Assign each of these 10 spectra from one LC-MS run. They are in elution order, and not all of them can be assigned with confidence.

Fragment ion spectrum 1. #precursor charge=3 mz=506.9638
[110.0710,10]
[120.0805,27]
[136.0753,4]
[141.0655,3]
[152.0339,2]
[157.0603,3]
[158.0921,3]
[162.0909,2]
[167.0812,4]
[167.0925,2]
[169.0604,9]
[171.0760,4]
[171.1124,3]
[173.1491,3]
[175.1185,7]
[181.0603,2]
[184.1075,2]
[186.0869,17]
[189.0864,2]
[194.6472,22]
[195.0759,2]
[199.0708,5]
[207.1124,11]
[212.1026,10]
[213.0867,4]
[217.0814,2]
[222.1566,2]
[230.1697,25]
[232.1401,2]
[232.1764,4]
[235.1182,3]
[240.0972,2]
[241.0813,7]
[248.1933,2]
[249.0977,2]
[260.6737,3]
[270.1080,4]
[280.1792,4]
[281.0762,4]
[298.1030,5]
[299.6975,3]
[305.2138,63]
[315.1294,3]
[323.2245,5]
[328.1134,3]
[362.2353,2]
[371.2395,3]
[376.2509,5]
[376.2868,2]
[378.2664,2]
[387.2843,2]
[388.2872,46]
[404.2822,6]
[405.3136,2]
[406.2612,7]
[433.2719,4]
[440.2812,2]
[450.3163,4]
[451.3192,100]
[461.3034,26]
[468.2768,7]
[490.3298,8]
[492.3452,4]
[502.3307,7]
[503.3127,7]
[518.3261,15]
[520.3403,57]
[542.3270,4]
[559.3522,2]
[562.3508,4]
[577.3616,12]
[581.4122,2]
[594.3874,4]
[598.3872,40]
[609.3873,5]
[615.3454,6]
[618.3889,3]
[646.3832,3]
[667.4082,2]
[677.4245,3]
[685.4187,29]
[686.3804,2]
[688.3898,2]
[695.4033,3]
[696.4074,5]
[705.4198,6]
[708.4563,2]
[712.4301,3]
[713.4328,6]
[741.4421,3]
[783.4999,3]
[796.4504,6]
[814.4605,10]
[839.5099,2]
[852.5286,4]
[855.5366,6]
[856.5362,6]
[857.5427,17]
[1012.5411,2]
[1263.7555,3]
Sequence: SK[TMTpro]GQESFK[TMTpro], 99%
Molecular formula: C55[13C]14H113N13[15N]4O20 | Protein's organism: Mus musculus
Peak assignments: y1 (451.32), y2 (598.39), y2++ (299.70), y3 (685.42), y4 (814.46), b2 (520.34), b2++ (260.67), b3 (577.36), b4 (705.42), y3-H2O (667.41), y4-H2O (796.45), b2-H2O (502.33), b2-NH3 (503.31), b3-H2O (559.35), b3-H2O++ (280.18), b4-NH3 (688.39), a2 (492.35), a4 (677.42), int(GQE) (315.13), int(K[TMTpro]GQ) (618.39), imm(F) (120.08), tag ion (305.21)

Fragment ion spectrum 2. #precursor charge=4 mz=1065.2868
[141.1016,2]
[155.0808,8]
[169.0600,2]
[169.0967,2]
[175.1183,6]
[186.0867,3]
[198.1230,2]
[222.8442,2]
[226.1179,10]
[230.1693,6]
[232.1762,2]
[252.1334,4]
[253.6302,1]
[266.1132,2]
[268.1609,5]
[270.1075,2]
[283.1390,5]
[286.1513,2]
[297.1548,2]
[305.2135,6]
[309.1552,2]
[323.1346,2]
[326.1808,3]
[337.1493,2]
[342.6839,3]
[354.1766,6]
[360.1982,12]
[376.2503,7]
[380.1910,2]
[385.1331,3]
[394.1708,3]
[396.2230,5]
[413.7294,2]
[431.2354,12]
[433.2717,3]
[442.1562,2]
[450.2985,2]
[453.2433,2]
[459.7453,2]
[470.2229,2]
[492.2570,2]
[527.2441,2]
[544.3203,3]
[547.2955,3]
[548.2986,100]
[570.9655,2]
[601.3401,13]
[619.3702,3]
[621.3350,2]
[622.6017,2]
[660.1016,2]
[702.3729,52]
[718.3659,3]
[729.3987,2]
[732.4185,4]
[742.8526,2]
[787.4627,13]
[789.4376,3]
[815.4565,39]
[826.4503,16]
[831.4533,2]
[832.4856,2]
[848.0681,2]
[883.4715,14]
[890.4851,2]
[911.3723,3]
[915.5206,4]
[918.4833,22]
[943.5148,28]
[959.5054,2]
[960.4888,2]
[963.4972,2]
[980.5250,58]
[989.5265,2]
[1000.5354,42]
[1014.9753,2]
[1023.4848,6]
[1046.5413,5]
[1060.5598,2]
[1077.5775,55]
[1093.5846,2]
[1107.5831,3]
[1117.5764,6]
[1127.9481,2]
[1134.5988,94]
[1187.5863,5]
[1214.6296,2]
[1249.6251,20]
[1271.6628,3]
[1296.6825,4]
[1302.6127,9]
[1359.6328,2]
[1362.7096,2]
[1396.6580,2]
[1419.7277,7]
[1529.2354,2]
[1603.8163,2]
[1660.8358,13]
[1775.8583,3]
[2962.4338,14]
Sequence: [TMTpro]-AGDPGLQGPAGAP[Oxidation]GEK[TMTpro]GEPGDDGPSGLDGPPGPQGLAGQR, 60% or [TMTpro]-AGDPGLQGPAGAPGEK[TMTpro]GEP[Oxidation]GDDGPSGLDGPPGPQGLAGQR, 10% or none of these, 30%
Positional isomers that this scan does not fully resolve.
Peak assignments, assuming the first: y1 (175.12), y3 (360.20), y4 (431.24), y5 (544.32), y6 (601.34), y7 (729.40), y8 (826.45), y8++ (413.73), y9 (883.47), y10 (980.53), y11 (1077.58), y12 (1134.60), y13 (1249.63), y14 (1362.71), y15 (1419.73), y17 (1603.82), y18 (1660.84), y19 (1775.86), y28 (2962.43), b1 (376.25), b2 (433.27), b3 (548.30), b5 (702.37), b6 (815.46), b7 (943.51), b8 (1000.54), b12 (1296.68), b18++ (1107.58), y2-NH3 (286.15), y10-NH3 (963.50), y11-NH3 (1060.56), y12-NH3 (1117.58), a6 (787.46), a7 (915.52), int(PA-CO) (141.10), int(PG) (155.08), int(PA) (169.10), int(QG) (186.09), int(PQ-CO) (198.12), int(PQ) (226.12), int(GPP) (252.13), int(GDP) (270.11), int(QGP) (283.14), int(PAGA) (297.15), int(GPPG) (309.16), int(QGPA) (354.18), int(PGPQ) (380.19), int(PGDD) (385.13), int(PGLQ) (396.22), int(PGDDG) (442.16), int(PGLQG) (453.24), int(PSGLD) (470.22), int(PSGLDG) (527.24), int(GEK[TMTpro]) (619.37), int(P[Oxidation]GEK[TMTpro]) (732.42), int(P[Oxidation]GEK[TMTpro]G) (789.44), int(P[Oxidation]GEK[TMTpro]GE) (918.48), tag ion (305.21)

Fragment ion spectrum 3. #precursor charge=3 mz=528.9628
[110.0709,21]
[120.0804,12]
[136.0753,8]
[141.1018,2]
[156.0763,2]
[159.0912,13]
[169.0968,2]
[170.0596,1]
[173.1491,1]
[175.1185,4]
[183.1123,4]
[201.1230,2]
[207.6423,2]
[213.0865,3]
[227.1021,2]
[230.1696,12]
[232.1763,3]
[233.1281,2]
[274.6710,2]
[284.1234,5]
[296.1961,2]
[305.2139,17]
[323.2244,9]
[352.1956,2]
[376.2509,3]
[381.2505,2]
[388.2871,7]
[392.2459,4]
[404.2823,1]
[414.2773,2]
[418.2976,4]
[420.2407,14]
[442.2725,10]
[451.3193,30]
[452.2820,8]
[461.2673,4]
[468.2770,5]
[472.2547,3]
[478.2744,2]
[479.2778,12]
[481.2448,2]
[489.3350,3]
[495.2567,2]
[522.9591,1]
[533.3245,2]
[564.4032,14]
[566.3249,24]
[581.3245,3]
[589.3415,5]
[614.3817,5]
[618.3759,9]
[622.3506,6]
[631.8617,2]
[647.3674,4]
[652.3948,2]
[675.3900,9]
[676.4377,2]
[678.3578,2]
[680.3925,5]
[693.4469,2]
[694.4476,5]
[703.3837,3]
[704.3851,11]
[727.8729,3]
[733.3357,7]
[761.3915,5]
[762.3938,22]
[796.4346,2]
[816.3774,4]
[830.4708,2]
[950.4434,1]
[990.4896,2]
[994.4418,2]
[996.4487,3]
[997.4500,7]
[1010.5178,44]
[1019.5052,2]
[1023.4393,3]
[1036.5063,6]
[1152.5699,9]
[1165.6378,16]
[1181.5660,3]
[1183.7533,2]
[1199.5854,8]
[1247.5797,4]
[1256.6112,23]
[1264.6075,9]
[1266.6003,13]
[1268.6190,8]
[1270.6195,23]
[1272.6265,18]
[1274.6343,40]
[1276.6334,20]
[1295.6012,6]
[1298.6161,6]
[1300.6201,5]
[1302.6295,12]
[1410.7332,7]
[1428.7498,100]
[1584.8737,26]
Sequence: unidentified

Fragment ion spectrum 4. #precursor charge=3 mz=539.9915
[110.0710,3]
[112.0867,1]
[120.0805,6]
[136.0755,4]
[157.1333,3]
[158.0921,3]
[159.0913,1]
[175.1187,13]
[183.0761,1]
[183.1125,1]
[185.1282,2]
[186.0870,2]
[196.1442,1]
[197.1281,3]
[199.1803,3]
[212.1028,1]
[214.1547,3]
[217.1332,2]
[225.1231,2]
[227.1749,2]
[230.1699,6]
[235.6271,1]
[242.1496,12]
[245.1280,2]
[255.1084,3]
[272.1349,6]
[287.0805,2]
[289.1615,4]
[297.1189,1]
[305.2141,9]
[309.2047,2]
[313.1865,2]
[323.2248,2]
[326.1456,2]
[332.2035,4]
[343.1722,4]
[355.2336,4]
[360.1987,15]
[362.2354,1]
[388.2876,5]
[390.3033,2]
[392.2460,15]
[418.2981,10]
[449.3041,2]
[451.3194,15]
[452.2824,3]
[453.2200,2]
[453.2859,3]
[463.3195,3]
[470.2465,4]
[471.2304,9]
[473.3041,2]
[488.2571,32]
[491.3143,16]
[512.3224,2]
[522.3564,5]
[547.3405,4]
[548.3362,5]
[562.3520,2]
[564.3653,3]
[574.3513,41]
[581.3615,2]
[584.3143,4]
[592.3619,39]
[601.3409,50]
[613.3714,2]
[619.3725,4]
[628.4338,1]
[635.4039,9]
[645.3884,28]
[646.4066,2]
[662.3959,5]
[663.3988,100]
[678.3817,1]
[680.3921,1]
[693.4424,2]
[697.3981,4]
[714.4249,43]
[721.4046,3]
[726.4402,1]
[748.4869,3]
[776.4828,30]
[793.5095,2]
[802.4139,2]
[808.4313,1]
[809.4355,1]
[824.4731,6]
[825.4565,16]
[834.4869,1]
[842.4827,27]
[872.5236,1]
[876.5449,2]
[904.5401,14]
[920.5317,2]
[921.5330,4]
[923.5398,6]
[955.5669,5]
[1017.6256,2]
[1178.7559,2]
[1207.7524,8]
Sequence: [TMTpro]-SVTALQLLQANR, 99%
Molecular formula: C64[13C]7H125N19[15N]2O21 | Protein's organism: Mus musculus
Peak assignments: y1 (175.12), y2 (289.16), y3 (360.20), y4 (488.26), y5 (601.34), y6 (714.42), y7 (842.48), y8 (955.57), b1 (392.25), b2 (491.31), b3 (592.36), b4 (663.40), b5 (776.48), b6 (904.54), b7 (1017.63), y1-NH3 (158.09), y2-NH3 (272.13), y3-NH3 (343.17), y4-H2O (470.25), y4-NH3 (471.23), y5-NH3 (584.31), y6-NH3 (697.40), y7-NH3 (825.46), b2-H2O (473.30), b3-H2O (574.35), b4-H2O (645.39), a2 (463.32), a3 (564.37), a4 (635.40), a5 (748.49), a6 (876.54), int(AL-CO) (157.13), int(AL) (185.13), int(AN) (186.09), int(LL-CO) (199.18), int(LQ-CO) (214.15), int(LL) (227.17), int(LQ) (242.15), int(ALQ) (313.19), int(LQL) (355.23), imm(R-NH3) (112.09), tag ion (305.21)

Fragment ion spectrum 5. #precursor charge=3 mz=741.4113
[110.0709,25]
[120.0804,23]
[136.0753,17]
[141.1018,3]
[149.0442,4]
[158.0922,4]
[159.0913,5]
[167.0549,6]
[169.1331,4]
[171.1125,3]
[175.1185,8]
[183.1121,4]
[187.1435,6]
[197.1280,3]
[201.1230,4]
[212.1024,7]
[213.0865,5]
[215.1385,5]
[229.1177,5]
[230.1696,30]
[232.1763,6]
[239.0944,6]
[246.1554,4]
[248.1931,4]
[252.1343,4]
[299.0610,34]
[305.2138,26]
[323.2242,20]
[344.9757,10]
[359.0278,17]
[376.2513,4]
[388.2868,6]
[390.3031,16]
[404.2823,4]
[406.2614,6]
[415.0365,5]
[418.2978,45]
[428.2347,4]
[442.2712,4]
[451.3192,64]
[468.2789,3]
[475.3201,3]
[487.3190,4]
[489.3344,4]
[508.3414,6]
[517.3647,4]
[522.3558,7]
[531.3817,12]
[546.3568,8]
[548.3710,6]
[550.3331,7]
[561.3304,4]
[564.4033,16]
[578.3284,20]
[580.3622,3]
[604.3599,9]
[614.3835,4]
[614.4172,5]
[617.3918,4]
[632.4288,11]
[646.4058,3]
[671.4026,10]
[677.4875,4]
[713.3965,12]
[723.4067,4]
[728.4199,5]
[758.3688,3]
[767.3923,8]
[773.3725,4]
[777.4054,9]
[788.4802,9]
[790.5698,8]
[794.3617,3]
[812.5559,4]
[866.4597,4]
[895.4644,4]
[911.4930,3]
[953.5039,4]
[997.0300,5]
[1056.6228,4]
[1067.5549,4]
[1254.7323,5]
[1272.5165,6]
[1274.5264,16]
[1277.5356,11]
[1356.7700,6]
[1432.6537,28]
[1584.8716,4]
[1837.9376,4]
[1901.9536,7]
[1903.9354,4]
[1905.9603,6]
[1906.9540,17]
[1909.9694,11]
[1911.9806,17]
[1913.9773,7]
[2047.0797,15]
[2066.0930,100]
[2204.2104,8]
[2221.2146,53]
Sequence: [TMTpro]-TMTEVGGSVEDLILK[TMTpro] and a sodium ion in place of a proton (+21.982 Da), position not fixed by the fragments, 90%
Protein's organism: Mus musculus
Peak assignments: y1 (451.32), y2 (564.40), y3 (677.49), y4 (790.57), y6 (1056.62), y10 (1356.77), y11++ (728.42), y12 (1584.87), b1 (406.26), b4 (767.39), b5 (866.46), b11 (1432.65), tag ion (305.21)

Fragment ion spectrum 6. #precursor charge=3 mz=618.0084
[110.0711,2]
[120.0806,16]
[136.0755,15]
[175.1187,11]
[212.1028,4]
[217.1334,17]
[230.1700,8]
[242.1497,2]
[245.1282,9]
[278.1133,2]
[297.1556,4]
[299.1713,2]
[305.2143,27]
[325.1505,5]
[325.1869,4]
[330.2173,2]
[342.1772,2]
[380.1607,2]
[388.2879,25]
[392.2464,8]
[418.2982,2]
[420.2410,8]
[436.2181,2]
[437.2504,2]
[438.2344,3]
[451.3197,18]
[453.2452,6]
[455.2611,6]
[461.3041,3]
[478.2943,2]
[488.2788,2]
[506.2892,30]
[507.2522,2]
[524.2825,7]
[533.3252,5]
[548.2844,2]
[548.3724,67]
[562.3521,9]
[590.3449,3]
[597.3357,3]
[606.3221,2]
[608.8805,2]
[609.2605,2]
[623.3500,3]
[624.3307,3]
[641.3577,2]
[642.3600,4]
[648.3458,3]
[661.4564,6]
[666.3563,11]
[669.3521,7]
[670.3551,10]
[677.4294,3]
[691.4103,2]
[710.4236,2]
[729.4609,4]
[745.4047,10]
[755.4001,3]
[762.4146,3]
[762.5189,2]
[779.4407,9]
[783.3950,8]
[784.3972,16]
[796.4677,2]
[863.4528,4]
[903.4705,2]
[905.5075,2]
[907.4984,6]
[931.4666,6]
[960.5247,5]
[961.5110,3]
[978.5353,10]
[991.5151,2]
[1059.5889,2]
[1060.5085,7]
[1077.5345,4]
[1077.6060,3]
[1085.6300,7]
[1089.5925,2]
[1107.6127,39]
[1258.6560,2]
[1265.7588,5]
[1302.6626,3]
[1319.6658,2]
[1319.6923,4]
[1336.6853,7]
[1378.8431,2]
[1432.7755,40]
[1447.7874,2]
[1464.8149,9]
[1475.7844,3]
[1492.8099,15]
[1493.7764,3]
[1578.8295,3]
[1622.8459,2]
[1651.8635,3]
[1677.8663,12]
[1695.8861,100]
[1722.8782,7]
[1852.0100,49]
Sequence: [TMTpro]-DLPDVQELITQVR + a sodium ion in place of a proton (+21.982 Da) (site open), 90%
Protein's organism: Mus musculus
Peak assignments: y1 (175.12), y6 (729.46), y9 (1107.61), y11 (1319.69), y12 (1432.78), b1 (420.24), b2 (533.33), b4 (745.40), b11 (1578.83), y7-NH3 (863.45), y8-NH3 (991.52), y9-H2O (1089.59), y11-NH3 (1302.66), a1 (392.25), p (1852.01), tag ion (305.21)

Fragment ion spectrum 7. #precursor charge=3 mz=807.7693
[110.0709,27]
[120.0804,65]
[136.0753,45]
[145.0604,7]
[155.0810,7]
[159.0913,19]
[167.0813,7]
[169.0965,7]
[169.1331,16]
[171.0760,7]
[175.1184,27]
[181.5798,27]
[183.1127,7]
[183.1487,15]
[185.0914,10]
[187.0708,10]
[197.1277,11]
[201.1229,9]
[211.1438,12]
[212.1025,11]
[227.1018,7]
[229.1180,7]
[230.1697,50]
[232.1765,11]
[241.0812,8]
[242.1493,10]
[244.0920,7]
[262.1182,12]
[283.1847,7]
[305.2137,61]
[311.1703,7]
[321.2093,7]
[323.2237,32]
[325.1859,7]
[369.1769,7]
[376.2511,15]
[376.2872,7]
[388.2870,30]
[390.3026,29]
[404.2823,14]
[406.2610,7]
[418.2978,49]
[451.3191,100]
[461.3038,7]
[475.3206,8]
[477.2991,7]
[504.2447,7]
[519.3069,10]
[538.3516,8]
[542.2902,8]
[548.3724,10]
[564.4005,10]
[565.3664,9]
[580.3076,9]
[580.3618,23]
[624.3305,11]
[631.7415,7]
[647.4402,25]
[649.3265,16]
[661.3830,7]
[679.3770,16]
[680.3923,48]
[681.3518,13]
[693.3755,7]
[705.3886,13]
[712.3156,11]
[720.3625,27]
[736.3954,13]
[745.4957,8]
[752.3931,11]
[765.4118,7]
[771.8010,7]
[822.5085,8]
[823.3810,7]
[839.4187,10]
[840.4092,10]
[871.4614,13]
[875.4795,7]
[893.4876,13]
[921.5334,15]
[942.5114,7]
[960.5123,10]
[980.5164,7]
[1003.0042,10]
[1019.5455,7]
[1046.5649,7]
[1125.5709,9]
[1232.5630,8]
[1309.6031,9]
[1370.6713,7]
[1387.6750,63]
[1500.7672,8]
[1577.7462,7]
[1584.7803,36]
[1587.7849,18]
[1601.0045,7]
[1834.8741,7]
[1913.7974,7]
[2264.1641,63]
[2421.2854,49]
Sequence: [TMTpro]-IFDLQLPNFNPSEEK[TMTpro] and a sodium ion in place of a proton (+21.982 Da), position not fixed by the fragments, 90%
Protein's organism: Mus musculus
Peak assignments: y1 (451.32), y2 (580.36), y9 (1387.68), y10 (1500.77), y12++ (871.46), b1 (418.30), b2 (565.37), b3 (680.39), b5 (921.53), a1 (390.30), p (2421.29), int(LPN) (325.19), int(FDLQ) (504.24), imm(F) (120.08), tag ion (305.21)

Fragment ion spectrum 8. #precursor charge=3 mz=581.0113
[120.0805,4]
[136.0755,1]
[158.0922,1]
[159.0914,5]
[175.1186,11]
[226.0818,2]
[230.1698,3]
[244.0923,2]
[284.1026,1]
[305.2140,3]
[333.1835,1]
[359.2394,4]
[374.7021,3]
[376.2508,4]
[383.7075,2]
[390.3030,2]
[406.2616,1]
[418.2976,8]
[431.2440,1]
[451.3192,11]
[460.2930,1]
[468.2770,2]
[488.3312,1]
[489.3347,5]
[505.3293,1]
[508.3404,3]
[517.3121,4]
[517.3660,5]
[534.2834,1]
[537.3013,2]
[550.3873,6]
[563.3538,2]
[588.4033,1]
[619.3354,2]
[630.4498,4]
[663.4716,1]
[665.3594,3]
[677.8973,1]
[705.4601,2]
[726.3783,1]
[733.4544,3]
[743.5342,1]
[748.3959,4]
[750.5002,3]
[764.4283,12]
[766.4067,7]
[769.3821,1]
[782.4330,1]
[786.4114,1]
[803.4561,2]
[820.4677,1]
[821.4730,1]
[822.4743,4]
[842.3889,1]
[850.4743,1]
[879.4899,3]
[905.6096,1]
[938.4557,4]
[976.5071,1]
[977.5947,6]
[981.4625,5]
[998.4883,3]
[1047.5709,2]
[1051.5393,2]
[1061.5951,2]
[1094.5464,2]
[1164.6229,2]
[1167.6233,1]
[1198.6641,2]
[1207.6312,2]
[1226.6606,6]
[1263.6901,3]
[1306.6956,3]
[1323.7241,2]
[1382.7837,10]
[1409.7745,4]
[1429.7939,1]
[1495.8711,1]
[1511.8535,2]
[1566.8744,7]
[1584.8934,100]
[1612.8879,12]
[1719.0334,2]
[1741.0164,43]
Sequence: [TMTpro]-IVILPDYLEIAR and a sodium ion in place of a proton (+21.982 Da), position not fixed by the fragments, 90%
Protein's organism: Mus musculus
Peak assignments: y1 (175.12), y3 (359.24), y6 (764.43), y8 (998.49), y11 (1323.72), b1 (418.30), b2 (517.37), b3 (630.45), b4 (743.53), b6 (977.59), b9 (1382.78), b10 (1495.87), y1-NH3 (158.09), y8-NH3 (981.46), y9-NH3 (1094.55), y10-NH3 (1207.63), y11-NH3 (1306.70), a1 (390.30), p (1741.02), imm(Y) (136.08), tag ion (305.21)

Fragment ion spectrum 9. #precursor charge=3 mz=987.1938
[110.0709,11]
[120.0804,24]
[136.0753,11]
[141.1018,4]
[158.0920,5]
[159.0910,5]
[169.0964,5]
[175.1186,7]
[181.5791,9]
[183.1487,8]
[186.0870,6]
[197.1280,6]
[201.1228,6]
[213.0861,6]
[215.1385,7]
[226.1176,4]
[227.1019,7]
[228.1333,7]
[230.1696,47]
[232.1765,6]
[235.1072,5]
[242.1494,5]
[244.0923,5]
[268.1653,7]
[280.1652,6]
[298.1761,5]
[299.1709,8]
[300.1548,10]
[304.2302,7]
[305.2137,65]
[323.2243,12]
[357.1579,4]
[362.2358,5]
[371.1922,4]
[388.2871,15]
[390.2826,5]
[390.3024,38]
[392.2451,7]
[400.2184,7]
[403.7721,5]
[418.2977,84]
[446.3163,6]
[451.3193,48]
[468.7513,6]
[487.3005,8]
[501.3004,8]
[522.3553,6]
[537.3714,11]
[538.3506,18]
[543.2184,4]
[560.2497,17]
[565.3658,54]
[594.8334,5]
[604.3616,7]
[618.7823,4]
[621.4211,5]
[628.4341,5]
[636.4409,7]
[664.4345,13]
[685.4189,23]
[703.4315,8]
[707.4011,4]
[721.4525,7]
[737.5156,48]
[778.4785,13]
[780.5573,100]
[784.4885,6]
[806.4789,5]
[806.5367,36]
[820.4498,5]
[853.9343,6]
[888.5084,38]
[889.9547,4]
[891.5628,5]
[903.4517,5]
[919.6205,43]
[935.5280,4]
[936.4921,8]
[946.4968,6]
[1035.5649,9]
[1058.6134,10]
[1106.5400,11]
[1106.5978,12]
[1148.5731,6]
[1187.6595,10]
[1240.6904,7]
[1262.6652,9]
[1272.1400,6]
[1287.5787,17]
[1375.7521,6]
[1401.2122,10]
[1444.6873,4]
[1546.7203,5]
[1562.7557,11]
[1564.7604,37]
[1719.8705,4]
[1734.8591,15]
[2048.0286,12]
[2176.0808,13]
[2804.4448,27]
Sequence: [TMTpro]-LFVGGLSFDTNEQALEQVFSK[TMTpro] with a sodium ion in place of a proton (+21.982 Da) (unlocalised), 90%
Protein's organism: Mus musculus
Peak assignments: y1 (451.32), y2 (538.35), y3 (685.42), y4 (784.49), y12 (1719.87), y18++ (1148.57), b1 (418.30), b2 (565.37), b3 (664.43), b4 (721.45), b5 (778.48), b6 (891.56), b9 (1240.69), b13 (1734.86), b16 (2048.03), b17 (2176.08), a1 (390.30), a2 (537.37), a3 (636.44), int(GGL) (228.13), int(LEQ) (371.19), imm(F) (120.08), tag ion (305.21)

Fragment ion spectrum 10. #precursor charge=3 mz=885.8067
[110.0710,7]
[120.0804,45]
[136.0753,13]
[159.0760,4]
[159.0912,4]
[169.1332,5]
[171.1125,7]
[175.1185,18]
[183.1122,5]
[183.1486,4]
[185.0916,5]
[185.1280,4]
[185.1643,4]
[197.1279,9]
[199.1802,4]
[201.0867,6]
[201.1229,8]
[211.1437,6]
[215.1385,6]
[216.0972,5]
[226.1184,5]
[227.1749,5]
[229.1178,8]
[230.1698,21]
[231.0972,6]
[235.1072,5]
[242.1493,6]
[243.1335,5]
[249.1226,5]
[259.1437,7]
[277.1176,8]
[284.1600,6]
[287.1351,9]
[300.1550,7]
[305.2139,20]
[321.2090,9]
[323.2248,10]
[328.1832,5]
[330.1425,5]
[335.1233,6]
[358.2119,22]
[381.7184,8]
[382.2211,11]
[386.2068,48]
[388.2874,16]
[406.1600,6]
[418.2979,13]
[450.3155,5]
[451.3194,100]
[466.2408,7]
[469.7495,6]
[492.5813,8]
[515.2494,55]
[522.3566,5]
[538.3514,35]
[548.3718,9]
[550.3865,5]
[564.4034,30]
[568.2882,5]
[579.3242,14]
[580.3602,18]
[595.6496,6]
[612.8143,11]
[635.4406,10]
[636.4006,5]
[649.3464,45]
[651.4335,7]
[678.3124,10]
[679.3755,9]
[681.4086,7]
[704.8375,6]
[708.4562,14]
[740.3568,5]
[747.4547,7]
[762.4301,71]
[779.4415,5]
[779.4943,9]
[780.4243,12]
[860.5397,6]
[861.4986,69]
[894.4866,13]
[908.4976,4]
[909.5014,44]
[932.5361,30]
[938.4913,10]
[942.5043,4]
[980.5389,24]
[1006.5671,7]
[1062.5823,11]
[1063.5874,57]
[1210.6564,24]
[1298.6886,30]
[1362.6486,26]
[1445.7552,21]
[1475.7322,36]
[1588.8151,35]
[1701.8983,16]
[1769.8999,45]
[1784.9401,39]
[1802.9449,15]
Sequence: [TMTpro]-GSAEIVAEFFSFGINSILYQR with an M+3 precursor, 99%
Molecular formula: C117[13C]7H187N27[15N]2O35 | Protein's organism: Mus musculus
Peak assignments: y1 (175.12), y3 (466.24), y4 (579.32), y6 (779.44), y8 (1006.57), y9 (1063.59), y10 (1210.66), b4 (649.35), b5 (762.43), b6 (861.50), b7 (932.54), int(VAE) (300.16), imm(F) (120.08), imm(Y) (136.08), tag ion (305.21)

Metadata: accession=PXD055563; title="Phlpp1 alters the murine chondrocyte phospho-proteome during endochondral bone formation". Taxon: Mus musculus. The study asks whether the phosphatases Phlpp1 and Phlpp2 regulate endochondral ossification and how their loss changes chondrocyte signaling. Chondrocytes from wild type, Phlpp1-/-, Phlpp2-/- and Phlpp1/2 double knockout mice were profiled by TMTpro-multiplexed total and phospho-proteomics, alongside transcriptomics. Sample conditions: material: chondrocytes; extract: total protein (unenriched); fraction: 03. Proteins were proteolysed with trypsin. Instrument used: Orbitrap Fusion Lumos.